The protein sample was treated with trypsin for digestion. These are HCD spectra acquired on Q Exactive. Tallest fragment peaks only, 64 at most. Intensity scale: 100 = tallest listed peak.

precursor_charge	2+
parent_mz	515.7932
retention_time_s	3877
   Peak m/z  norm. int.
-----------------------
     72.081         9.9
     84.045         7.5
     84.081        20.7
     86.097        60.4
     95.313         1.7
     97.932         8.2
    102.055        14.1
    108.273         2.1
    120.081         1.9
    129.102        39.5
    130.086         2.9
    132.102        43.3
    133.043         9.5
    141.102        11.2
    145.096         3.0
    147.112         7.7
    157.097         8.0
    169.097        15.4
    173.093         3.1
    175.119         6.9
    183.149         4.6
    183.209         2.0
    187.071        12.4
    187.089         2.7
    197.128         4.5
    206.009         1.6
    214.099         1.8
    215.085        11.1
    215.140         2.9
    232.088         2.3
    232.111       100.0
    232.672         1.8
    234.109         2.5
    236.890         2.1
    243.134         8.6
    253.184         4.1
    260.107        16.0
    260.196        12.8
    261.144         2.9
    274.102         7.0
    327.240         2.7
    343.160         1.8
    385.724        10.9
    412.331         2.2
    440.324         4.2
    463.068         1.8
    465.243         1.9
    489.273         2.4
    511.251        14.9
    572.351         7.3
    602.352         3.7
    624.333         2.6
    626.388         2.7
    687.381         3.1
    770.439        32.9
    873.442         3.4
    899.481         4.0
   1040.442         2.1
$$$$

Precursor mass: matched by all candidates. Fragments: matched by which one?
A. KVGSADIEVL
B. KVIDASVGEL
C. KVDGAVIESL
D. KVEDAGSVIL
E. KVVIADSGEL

E, that is, KVVIADSGEL. Matches among the b and y ions: 2 for A, 5 for B, 2 for C, 2 for D and 8 for E.

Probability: 99%
Peak assignments: 72.081 = immonium V, 84.045 = immonium E-H2O, 84.081 = immonium K-NH3, 86.097 = immonium L/I, 102.055 = immonium E, 132.102 = y1, 243.134 = y2-H2O, 261.144 = y2, 274.102 = int(ADS), 327.240 = b3, 385.724 = b8²⁺, 412.331 = a4, 440.324 = b4, 626.388 = b6, 770.439 = b8, 899.481 = b9